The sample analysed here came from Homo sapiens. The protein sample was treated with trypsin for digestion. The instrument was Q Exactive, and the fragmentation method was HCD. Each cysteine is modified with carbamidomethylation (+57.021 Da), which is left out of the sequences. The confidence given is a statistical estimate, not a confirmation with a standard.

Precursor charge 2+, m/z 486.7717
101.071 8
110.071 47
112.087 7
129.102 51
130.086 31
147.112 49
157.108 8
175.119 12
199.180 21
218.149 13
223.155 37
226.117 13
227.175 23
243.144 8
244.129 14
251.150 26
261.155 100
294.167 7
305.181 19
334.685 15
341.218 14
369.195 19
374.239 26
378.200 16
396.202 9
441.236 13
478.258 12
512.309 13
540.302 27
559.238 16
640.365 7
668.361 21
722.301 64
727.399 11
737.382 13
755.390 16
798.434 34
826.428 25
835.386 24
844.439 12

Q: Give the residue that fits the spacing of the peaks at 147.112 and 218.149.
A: Here the gap is 71.037, a match for alanine (A) with its residue mass of 71.037.

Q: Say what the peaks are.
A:
147.112,y1 +K
218.149,y2 +A
305.181,y3 +S
294.167,b2 +RH
441.236,b3 +F
540.302,b4 +V
668.361,b5 +Q
334.685,b5++
755.390,b6 +S
378.200,b6++
826.428,b7 +A
129.102,y1-H2O
130.086,y1-NH3
737.382,b6-H2O
369.195,b6-H2O++
512.309,a4
640.365,a5
727.399,a6
798.434,a7
478.258,precursor-NH3++
101.071,Q immonium
110.071,H immonium
112.087,R-NH3 immonium

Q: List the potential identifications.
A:
  RHFVQSAK (99%)

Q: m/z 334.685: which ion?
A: m/z 334.685 corresponds to b5++, i.e. the first 5 residues (RHFVQ), charge 2+.